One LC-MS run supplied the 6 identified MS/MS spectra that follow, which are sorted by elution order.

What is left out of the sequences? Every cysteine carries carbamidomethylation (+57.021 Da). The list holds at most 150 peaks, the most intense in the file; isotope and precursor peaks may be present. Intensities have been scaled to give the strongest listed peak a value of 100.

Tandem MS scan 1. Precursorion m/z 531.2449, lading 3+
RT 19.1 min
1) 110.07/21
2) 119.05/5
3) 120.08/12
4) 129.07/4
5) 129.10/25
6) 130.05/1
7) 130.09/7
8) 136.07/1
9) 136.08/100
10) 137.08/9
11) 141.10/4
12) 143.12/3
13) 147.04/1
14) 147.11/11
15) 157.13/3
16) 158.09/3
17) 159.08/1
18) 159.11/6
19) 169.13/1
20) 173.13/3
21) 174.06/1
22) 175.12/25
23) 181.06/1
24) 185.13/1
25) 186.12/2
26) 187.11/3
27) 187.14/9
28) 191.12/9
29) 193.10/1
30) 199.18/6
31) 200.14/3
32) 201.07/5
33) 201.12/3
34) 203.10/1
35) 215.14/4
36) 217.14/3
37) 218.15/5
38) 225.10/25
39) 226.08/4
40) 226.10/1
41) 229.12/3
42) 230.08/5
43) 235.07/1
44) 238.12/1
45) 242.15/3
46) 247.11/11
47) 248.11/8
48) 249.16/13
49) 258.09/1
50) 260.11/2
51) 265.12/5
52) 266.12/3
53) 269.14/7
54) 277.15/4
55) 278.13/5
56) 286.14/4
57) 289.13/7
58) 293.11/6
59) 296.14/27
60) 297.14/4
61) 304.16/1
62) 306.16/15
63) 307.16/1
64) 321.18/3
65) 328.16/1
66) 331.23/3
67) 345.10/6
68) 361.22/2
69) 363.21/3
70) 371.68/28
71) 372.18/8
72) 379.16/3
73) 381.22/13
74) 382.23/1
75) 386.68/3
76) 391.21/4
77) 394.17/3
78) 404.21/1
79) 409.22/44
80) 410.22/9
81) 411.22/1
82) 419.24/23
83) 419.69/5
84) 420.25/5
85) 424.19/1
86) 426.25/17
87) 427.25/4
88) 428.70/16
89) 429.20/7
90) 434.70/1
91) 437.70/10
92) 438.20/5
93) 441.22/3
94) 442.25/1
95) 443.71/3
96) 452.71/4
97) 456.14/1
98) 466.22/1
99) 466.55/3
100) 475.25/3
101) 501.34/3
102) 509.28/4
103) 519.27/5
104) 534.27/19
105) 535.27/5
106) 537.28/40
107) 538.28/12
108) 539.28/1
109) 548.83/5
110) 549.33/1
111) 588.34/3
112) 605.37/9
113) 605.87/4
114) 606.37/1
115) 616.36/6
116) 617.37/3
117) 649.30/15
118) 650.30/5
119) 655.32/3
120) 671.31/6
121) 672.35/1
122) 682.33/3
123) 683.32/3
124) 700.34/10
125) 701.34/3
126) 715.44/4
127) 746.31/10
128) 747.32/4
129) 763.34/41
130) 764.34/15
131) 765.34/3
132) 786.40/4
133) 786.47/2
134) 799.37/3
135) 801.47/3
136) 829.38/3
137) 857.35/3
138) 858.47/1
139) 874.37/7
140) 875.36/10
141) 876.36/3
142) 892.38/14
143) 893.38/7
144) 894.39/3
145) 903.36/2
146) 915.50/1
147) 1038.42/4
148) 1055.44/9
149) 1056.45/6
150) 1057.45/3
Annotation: y1 +R = 175.12; y2 +M = 306.16; y3 +I = 419.24; y4 +D = 534.27; y5 +D = 649.30; y6 +N = 763.34; y7 +E = 892.38; y8 +Y = 1055.44; b2 +HS = 225.10; b3 +A = 296.14; b4 +I = 409.22; b5 +Q = 537.28; b5^2 = 269.14; b6 +Y = 700.34; b7 +E = 829.38; y1-NH3 = 158.09; y2-NH3 = 289.13; y6-NH3 = 746.31; y7-H2O = 874.37; y7-NH3 = 875.36; y8-NH3 = 1038.42; b3-H2O = 278.13; b4-H2O = 391.21; b5-H2O = 519.27; b6-H2O = 682.33; b6-NH3 = 683.32; a4 = 381.22; a5 = 509.28; a6 = 672.35; internal AI-CO = 157.13; internal SA = 159.08; internal AI = 185.13; internal DI-CO = 201.12; internal DI = 229.12; internal ND = 230.08; internal IQ = 242.15; internal YE-CO = 265.12; internal YE = 293.11; internal NDD = 345.10; imm H = 110.07; imm Y = 136.08; imm Y 13C = 137.08; b2 13C = 226.10; b3 13C = 297.14; y2 13C = 307.16; a4 13C = 382.23; b4 13C = 410.22; b4 13C2 = 411.22; y3 13C = 420.25; y4 13C = 535.27; b5 13C = 538.28; b5 13C2 = 539.28; y5 13C = 650.30; b6 13C = 701.34; y6-NH3 13C = 747.32; y6 13C = 764.34; y6 13C2 = 765.34; y7-NH3 13C = 876.36; y7 13C = 893.38; y7 13C2 = 894.39; y8 13C = 1056.45; y8 13C2 = 1057.45
Interpretation: HSAIQYENDDIMR
Estimated confidence: 0.99
Modified residues: none | Chemical formula: C66H102N20O24S | Monoisotopic mass: 1590.7097 Da | Precursor mass error: +2.0 ppm

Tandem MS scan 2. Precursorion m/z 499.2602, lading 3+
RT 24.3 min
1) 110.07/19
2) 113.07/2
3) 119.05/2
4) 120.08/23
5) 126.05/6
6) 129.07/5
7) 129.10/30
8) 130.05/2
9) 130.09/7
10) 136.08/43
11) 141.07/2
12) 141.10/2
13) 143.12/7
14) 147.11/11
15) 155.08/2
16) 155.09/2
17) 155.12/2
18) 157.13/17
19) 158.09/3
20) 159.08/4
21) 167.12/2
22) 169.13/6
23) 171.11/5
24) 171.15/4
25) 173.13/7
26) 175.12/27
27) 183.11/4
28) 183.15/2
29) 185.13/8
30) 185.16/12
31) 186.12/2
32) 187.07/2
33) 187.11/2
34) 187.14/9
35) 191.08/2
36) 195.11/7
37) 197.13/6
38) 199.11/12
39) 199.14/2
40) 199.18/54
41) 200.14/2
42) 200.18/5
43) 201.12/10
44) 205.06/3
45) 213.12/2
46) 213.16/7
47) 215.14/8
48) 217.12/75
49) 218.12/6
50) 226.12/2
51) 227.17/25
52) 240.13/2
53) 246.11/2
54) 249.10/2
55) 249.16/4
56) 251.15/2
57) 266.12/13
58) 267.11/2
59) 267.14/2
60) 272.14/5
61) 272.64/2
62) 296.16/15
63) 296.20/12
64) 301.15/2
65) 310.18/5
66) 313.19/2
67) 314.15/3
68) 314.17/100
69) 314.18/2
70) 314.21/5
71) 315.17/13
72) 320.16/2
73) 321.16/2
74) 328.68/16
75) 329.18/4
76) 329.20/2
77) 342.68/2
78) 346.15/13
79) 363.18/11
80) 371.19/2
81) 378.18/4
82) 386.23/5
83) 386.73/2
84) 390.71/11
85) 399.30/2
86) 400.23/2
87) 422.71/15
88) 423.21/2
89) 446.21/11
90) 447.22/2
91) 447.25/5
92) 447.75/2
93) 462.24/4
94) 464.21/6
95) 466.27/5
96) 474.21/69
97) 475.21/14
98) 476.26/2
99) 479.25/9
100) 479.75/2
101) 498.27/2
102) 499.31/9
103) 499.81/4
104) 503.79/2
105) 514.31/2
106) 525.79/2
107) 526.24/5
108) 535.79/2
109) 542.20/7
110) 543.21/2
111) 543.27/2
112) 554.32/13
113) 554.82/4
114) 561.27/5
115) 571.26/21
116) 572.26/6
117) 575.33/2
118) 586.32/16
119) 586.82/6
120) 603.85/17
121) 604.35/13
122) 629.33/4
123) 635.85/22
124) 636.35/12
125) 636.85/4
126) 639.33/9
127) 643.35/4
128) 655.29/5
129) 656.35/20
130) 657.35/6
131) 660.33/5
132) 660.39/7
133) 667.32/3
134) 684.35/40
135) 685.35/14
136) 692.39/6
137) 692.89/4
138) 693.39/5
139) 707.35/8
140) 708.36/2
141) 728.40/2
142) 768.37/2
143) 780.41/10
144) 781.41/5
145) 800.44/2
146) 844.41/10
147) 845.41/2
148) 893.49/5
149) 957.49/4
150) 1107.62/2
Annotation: y1 +K = 147.11; y2 +Y = 310.18; y4 +GV = 466.27; y5 +Y = 629.33; y6 +V = 728.40; b2 +HQ = 266.12; b4 +M(ox)E = 542.20; b5 +I = 655.29; b6 +I = 768.37; y1-H2O = 129.10; y1-NH3 = 130.09; b2-NH3 = 249.10; imm H = 110.07; imm Y = 136.08; b4 13C = 543.21
Interpretation: HQM(ox)EIIVYGVYK
Estimated confidence: 0.90
Modified residues: oxidation on M3 | Chemical formula: C69H106N16O19S | Monoisotopic mass: 1494.7541 Da | Precursor mass error: +3.1 ppm

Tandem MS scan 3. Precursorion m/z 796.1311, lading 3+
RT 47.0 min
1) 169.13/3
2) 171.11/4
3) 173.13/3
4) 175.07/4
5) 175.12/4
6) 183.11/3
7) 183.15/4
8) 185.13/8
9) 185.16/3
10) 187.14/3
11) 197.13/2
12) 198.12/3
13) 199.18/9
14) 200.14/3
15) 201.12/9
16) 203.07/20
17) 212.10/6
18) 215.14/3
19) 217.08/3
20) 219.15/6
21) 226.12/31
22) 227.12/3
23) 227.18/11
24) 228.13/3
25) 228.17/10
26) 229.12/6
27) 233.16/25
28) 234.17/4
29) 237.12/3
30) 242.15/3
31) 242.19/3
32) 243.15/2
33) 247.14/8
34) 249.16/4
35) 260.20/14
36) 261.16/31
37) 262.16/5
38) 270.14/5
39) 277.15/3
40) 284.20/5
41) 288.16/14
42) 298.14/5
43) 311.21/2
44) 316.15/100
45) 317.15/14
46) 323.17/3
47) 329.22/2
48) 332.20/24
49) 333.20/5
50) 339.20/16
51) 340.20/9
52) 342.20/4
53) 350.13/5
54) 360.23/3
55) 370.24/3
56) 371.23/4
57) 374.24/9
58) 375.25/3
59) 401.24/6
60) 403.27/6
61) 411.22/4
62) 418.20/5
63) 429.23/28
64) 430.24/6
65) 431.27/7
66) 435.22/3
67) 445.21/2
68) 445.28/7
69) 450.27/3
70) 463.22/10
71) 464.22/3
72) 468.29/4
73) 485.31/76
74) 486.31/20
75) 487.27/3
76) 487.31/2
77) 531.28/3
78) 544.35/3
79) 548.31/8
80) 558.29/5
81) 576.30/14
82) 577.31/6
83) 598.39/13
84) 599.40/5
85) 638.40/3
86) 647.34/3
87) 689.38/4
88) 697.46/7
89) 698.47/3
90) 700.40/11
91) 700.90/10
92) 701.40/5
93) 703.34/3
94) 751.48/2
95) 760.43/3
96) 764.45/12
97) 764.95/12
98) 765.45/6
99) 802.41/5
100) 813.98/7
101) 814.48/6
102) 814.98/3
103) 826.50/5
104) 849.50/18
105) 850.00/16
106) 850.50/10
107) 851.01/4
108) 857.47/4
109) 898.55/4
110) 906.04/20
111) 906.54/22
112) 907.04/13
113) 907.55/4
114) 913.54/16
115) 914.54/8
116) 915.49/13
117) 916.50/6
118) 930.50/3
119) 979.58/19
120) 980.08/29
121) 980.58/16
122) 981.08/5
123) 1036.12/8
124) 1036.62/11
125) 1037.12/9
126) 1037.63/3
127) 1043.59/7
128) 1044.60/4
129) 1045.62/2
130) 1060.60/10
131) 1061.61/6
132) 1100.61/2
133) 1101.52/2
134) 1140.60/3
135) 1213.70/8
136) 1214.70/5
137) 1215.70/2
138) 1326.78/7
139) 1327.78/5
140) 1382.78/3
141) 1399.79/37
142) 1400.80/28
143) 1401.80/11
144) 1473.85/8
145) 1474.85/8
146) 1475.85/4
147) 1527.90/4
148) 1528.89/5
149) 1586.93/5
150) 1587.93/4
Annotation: y2 +IK = 260.20; y4 +PQ = 485.31; y5 +L = 598.39; y6 +V = 697.46; y7 +E = 826.50; y8 +S = 913.54; y9 +F = 1060.60; y12 +PNK = 1399.79; y12^2 = 700.40; y13 +K = 1527.90; y13^2 = 764.45; y14^2 +V = 813.98; y15^2 +A = 849.50; y16^2 +L = 906.04; y17^2 +F = 979.58; y18^2 +L = 1036.12; b2 +SD = 203.07; b3 +I = 316.15; b4 +L = 429.23; b5 +F = 576.30; b6 +L = 689.38; b7 +A = 760.43; b12 = 1326.78; b13 +F = 1473.85; y2-H2O = 242.19; y3-H2O = 370.24; y3-NH3 = 371.23; b3-H2O = 298.14; b4-H2O = 411.22; b5-H2O = 558.29; a2 = 175.07; a3 = 288.16; a4 = 401.24; a5 = 548.31; internal AV = 171.11; internal LA = 185.13; internal PQ-CO = 198.12; internal IL-CO = 199.18; internal DI-CO = 201.12; internal PN = 212.10; internal SE = 217.08; internal PQ = 226.12; internal IL = 227.18; internal VK = 228.17; internal DI = 229.12; internal LF-CO = 233.16; internal QI = 242.15; internal NK = 243.15; internal LF = 261.16; internal LAV = 284.20; internal FLA = 332.20; internal LPQ = 339.20; internal KPN = 340.20; internal DIL = 342.20; internal ILF = 374.24; internal FLAV = 431.27; internal LFLA = 445.28; internal FSEV = 463.22; internal KPNK = 468.29; internal PNKF = 487.27; internal PNKFSE = 703.34; internal PQ 13C = 227.12; internal LF-CO 13C = 234.17; internal LF 13C = 262.16; b3 13C = 317.15; internal FLA 13C = 333.20; internal ILF 13C = 375.25; b4 13C = 430.24; internal FSEV 13C = 464.22; y4 13C = 486.31; y4 13C2 = 487.31; b5 13C = 577.31; y5 13C = 599.40; y6 13C = 698.47; y12^2 13C = 700.90; y12^2 13C2 = 701.40; y13^2 13C = 764.95; y13^2 13C2 = 765.45; y14^2 13C = 814.48; y14^2 13C2 = 814.98; y15^2 13C = 850.00; y15^2 13C2 = 850.50; y15^2 13C3 = 851.01; y16^2 13C = 906.54; y16^2 13C2 = 907.04; y16^2 13C3 = 907.55; y8 13C = 914.54; y17^2 13C = 980.08; y17^2 13C2 = 980.58; y17^2 13C3 = 981.08; y18^2 13C = 1036.62; y18^2 13C2 = 1037.12; y18^2 13C3 = 1037.63; y9 13C = 1061.61; b12 13C = 1327.78; y12 13C = 1400.80; y12 13C2 = 1401.80; b13 13C = 1474.85; b13 13C2 = 1475.85; y13 13C = 1528.89
Interpretation: SDILFLAVKPNKFSEVLPQIK
Estimated confidence: 0.99
Modified residues: none | Chemical formula: C113H184N26O30 | Monoisotopic mass: 2385.3672 Da | Precursor mass error: +1.8 ppm

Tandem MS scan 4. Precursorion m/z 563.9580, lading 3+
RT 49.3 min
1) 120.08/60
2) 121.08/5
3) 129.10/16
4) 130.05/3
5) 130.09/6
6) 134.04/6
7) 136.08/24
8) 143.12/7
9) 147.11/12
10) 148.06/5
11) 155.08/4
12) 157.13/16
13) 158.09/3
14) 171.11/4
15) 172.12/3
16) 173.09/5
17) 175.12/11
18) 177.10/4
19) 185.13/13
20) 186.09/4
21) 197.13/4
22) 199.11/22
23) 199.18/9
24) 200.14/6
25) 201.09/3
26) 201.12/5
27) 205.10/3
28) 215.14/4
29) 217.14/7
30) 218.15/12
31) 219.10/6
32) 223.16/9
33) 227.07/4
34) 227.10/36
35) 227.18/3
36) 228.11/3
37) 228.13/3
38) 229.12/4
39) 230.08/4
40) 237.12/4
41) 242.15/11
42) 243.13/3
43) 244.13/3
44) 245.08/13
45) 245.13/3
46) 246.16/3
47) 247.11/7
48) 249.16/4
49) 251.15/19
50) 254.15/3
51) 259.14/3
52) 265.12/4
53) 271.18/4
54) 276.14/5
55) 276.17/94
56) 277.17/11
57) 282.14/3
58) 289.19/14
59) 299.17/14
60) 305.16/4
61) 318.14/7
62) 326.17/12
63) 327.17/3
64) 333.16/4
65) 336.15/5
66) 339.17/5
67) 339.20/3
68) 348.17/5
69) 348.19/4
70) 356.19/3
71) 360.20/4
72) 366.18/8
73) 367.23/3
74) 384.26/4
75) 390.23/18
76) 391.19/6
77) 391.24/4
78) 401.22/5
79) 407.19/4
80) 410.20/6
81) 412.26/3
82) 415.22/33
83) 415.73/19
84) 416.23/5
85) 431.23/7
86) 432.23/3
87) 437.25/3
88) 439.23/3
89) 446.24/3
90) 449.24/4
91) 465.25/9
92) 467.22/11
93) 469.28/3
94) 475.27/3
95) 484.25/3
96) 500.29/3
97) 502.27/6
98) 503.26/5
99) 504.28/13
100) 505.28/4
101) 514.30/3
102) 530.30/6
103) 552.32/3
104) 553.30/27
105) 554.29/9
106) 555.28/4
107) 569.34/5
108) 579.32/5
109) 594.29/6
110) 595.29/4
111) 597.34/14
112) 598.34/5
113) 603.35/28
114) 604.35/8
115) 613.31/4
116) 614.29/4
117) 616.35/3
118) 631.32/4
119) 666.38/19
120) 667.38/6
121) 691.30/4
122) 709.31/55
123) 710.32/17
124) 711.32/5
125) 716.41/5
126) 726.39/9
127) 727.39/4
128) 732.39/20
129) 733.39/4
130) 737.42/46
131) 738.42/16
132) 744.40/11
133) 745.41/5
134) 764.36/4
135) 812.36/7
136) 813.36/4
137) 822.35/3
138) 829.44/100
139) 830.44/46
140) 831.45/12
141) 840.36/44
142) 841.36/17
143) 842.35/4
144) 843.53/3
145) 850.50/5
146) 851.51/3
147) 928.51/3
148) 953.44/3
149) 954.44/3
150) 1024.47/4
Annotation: y1 +K = 147.11; y2 +A = 218.15; y3 +A = 289.19; y4 +T = 390.23; y5 +Y = 553.30; y6 +I = 666.38; y7 +A = 737.42; y8 +I = 850.50; y11^2 +EDM = 613.31; b2 +HL = 251.15; b3 +D = 366.18; b4 +V = 465.25; b5 +E = 594.29; b6 +D = 709.31; b7 +M = 840.36; b8 +I = 953.44; b9 +A = 1024.47; y1-H2O = 129.10; y1-NH3 = 130.09; y2-H2O = 200.14; y2-NH3 = 201.12; y3-H2O = 271.18; b3-H2O = 348.17; b6-H2O = 691.30; b7-H2O = 822.35; a2 = 223.16; a4 = 437.25; a7 = 812.36; internal TAA = 244.13; internal YTA-H2O = 318.14; internal YTA = 336.15; internal AIY = 348.19; internal YTAA = 407.19; internal AIYT = 449.24; imm Y = 136.08; y4 13C = 391.24; b5 13C = 595.29; y6 13C = 667.38; b6 13C = 710.32; b6 13C2 = 711.32; y7 13C = 738.42; a7 13C = 813.36; b7 13C = 841.36; b7 13C2 = 842.35; y8 13C = 851.51; b8 13C = 954.44
Interpretation: HLDVEDMIAIYTAAK
Estimated confidence: 0.99
Modified residues: none | Chemical formula: C75H120N18O24S | Monoisotopic mass: 1688.8444 Da | Precursor mass error: +4.6 ppm

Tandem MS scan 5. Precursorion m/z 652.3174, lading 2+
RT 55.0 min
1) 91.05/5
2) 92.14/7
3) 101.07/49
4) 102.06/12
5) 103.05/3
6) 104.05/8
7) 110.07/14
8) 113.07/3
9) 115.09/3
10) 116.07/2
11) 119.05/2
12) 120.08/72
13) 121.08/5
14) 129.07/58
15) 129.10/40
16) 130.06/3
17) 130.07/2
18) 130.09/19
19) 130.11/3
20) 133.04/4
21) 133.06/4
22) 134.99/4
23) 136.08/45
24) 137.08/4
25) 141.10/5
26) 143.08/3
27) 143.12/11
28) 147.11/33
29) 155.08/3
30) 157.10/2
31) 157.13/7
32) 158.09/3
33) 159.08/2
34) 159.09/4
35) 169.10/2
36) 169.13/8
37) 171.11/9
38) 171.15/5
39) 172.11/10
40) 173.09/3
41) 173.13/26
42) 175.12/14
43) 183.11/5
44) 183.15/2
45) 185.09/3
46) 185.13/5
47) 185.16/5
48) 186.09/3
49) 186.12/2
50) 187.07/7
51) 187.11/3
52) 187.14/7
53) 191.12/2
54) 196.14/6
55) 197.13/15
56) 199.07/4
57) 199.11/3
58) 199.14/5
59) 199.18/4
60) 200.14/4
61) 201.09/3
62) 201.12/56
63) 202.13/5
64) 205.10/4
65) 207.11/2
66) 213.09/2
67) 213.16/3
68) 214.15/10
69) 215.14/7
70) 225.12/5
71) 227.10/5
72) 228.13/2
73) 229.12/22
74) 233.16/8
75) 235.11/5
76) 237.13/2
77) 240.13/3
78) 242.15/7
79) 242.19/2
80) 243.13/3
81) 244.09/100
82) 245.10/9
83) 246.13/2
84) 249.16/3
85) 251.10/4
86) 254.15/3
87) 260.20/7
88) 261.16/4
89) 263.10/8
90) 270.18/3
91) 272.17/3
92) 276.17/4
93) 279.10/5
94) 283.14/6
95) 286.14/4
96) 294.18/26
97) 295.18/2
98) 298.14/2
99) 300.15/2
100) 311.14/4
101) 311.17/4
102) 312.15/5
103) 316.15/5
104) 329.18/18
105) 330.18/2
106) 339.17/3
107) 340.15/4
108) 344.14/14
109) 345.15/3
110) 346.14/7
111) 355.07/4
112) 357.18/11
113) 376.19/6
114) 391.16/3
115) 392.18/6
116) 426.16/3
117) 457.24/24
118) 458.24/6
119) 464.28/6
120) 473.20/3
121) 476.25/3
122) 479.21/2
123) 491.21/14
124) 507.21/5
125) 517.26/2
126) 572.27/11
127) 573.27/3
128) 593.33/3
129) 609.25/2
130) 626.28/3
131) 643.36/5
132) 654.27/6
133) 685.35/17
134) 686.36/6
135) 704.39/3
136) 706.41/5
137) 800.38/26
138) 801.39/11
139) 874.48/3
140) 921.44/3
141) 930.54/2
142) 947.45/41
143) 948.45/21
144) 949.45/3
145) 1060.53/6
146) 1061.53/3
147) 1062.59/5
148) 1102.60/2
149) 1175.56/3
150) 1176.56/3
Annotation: y1 +K = 147.11; y2 +F = 294.18; y3 +Y = 457.24; y4 +D = 572.27; y5 +L = 685.35; y6 +D = 800.38; y7 +F = 947.45; y8 +L = 1060.53; y9 +D = 1175.56; b2 +GA = 129.07; b3 +D = 244.09; b4 +L = 357.18; y1-H2O = 129.10; y1-NH3 = 130.09; y2-H2O = 276.17; y6-NH3^2 = 392.18; b4-H2O = 339.17; a2 = 101.07; a4 = 329.18; internal AD-CO = 159.08; internal AD = 187.07; internal DL-CO = 201.12; internal DL = 229.12; internal LF-CO = 233.16; internal FD-CO = 235.11; internal DY-CO = 251.10; internal LF = 261.16; internal FD = 263.10; internal DY = 279.10; internal YF-CO = 283.14; internal ADL = 300.15; internal YF = 311.14; internal DLD = 344.14; internal DLF = 376.19; internal DYF = 426.16; internal DLFD = 491.21; internal DLDY = 507.21; imm F = 120.08; imm Y = 136.08; imm F 13C = 121.08; b2 13C = 130.07; imm Y 13C = 137.08; internal DL-CO 13C = 202.13; b3 13C = 245.10; y2 13C = 295.18; a4 13C = 330.18; internal DLD 13C = 345.15; y3 13C = 458.24; y4 13C = 573.27; y5 13C = 686.36; y6 13C = 801.39; y7 13C = 948.45; y7 13C2 = 949.45; y8 13C = 1061.53; y9 13C = 1176.56
Interpretation: GADLFDLDYFK
Estimated confidence: 0.99
Modified residues: none | Chemical formula: C62H86N12O19 | Monoisotopic mass: 1302.6132 Da | Precursor mass error: +5.4 ppm

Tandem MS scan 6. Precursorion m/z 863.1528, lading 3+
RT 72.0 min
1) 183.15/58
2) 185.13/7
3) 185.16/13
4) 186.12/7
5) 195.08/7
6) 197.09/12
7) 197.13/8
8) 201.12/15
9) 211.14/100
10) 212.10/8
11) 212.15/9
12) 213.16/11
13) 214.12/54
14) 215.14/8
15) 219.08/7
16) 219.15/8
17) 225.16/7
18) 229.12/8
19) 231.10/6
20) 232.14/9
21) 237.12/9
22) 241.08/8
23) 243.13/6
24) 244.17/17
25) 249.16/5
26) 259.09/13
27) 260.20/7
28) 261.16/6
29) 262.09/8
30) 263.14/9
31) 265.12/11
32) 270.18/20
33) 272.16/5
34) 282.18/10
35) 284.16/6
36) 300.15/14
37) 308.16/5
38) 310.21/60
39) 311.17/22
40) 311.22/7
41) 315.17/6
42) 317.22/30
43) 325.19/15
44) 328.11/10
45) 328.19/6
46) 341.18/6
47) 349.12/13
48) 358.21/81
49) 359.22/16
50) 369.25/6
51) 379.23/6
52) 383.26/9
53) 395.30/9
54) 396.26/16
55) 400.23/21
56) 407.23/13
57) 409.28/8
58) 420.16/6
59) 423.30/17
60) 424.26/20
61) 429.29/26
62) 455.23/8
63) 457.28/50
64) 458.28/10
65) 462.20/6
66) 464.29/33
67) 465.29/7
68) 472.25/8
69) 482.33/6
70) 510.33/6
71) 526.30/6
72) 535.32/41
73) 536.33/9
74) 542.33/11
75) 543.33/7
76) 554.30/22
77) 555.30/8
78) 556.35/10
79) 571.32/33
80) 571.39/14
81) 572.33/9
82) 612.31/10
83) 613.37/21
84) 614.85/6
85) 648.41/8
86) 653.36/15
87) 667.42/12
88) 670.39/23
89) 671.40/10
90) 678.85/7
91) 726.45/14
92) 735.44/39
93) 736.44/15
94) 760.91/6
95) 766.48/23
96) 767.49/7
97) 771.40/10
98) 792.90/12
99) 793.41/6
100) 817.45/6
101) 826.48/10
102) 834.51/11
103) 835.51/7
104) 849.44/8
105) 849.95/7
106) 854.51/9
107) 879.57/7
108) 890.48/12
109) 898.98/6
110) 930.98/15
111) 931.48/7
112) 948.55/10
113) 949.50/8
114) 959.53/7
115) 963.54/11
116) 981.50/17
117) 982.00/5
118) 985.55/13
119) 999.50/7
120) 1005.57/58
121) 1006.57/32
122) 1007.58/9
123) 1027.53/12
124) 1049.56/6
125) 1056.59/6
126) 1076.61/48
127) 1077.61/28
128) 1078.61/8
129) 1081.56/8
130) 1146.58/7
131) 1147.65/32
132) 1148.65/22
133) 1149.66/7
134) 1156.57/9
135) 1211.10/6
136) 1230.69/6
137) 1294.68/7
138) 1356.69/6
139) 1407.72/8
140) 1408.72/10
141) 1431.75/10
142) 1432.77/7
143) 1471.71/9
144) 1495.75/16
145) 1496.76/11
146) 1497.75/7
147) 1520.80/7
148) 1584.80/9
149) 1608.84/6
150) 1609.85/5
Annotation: y2 +LK = 260.20; y3 +G = 317.22; y4 +F = 464.29; y5 +A = 535.32; y6 +I = 648.41; y7 +S = 735.44; y8 +V = 834.51; y9 +N = 948.55; y10 +G = 1005.57; y11 +A = 1076.61; y12 +A = 1147.65; y13 +M(ox) = 1294.68; y14 +N = 1408.72; y15 +S = 1495.75; y16 +I = 1608.84; y19^2 +PLV = 959.53; b2 +VN = 214.12; b3 +P = 311.17; b4 +L = 424.26; b5 +F = 571.32; b6 +V = 670.39; y15-CH4SO = 1431.75; b2-NH3 = 197.09; b4-NH3 = 407.23; b5-NH3 = 554.30; b6-NH3 = 653.36; a2 = 186.12; a4 = 396.26; a5 = 543.33; internal SIA = 272.16; internal VPL = 310.21; internal ISN = 315.17; internal NPL = 325.19; internal SNM(ox) = 349.12; internal PLF = 358.21; internal VPLV = 409.28; internal SNM(ox)A = 420.16; internal PLVI = 423.30; internal PLFV = 457.28; internal ISNM(ox) = 462.20; internal NPLF = 472.25; internal PLVIS = 510.33; internal PLFVPL = 667.42; internal VPL 13C = 311.22; internal PLF 13C = 359.22; internal PLFV 13C = 458.28; y4 13C = 465.29; y5 13C = 536.33; b5-NH3 13C = 555.30; b5 13C = 572.33; b6 13C = 671.40; y7 13C = 736.44; y8 13C = 835.51; y10 13C = 1006.57; y10 13C2 = 1007.58; y11 13C = 1077.61; y11 13C2 = 1078.61; y12 13C = 1148.65; y12 13C2 = 1149.66; y15-CH4SO 13C = 1432.77; y15 13C = 1496.76; y15 13C2 = 1497.75; y16 13C = 1609.85
Interpretation: VNPLFVPLVISNM(ox)AAGNVSIAFGLK
Estimated confidence: 0.99
Modified residues: oxidation on M13 | Chemical formula: C120H195N29O32S | Monoisotopic mass: 2586.4244 Da | Precursor mass error: +4.7 ppm
Probably mixed in: AVEESLTYILDSLEHGM(ox)DILLGR [z=3] - y2 = 232.14; b3 = 300.15; y5 = 571.39; y8 = 890.48; y9 = 1027.53; y10 = 1156.57; y12 = 1356.69; y14 = 1584.80

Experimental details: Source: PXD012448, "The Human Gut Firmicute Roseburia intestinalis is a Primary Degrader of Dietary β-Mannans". organism=Roseburia intestinalis L1-82. Mid-exponential cultures; bead-beating lysis, TCA precipitation, SDS-PAGE cut into five slices, in-gel tryptic digestion, C18 ZipTip desalting; nanoLC-MS/MS on Q Exactive; MaxQuant label-free quantification. Experimental condition: strain: L1-82; genome: PRJNA30005; medium: YCFA with 0.5% glucose; time: mid-exponential phase. Protein digestion was performed with trypsin. Acquisition: HCD on Q Exactive.